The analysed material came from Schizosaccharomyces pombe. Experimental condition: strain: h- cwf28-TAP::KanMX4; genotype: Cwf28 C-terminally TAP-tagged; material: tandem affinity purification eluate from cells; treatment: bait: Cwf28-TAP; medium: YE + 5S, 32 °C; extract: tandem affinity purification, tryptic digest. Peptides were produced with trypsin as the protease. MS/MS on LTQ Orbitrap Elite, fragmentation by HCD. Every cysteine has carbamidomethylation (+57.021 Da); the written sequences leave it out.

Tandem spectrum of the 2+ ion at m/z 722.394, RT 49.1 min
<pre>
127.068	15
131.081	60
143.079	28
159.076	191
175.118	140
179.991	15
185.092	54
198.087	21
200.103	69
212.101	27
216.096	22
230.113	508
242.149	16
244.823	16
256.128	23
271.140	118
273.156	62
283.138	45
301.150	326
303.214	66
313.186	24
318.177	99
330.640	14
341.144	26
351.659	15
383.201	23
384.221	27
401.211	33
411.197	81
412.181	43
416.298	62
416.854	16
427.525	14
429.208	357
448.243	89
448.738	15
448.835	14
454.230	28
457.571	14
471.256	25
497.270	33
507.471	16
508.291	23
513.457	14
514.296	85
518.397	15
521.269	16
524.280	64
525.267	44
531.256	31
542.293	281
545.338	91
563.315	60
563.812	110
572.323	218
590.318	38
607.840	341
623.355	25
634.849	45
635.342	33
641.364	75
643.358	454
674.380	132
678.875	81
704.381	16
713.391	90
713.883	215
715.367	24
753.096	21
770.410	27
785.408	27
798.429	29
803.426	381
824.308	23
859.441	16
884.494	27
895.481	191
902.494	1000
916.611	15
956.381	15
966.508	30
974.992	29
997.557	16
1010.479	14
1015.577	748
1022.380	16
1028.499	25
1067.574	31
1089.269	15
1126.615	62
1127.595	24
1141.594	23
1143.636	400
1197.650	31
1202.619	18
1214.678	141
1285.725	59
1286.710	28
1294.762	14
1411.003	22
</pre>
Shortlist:
* SAAAQIVEEELKR | confident
Intensity explained: 85%
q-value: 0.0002
Protein: Pre-mRNA-splicing factor cwf7 (cwf7, Q9USV3)
Location: 23-35
Ion assignments: {"y1": 175.118, "y2": 303.214, "y3": 416.298, "y4": 545.338, "y5": 674.380, "y6": 803.426, "y7": 902.494, "y8": 1015.577, "y8(2+)": 508.291, "y9": 1143.636, "y9(2+)": 572.323, "y10": 1214.678, "y10(2+)": 607.840, "y11": 1285.725, "y11(2+)": 643.358, "y12(2+)": 678.875, "b2": 159.076, "b3": 230.113, "b4": 301.150, "b5": 429.208, "b6": 542.293, "b7": 641.364, "b8": 770.410, "b10": 1028.499, "b12(2+)": 635.342, "y6-18": 785.408, "y7-18": 884.494, "y8-18": 997.557, "y9-17": 1126.615, "y9-18(2+)": 563.315, "y9-17(2+)": 563.812, "y10-17": 1197.650, "y11-17(2+)": 634.849, "b3-18": 212.101, "b4-18": 283.138, "b5-18": 411.197, "b5-17": 412.181, "b6-18": 524.280, "b6-17": 525.267, "b7-18": 623.355, "b10-18": 1010.479, "a2": 131.081, "a4": 273.156, "a5": 401.211, "a6": 514.296, "p-18(2+)": 713.391, "p-17(2+)": 713.883, "int AQ": 200.103, "int QI": 242.149, "int AAQ": 271.140, "int AQI": 313.186, "int AAQI": 384.221}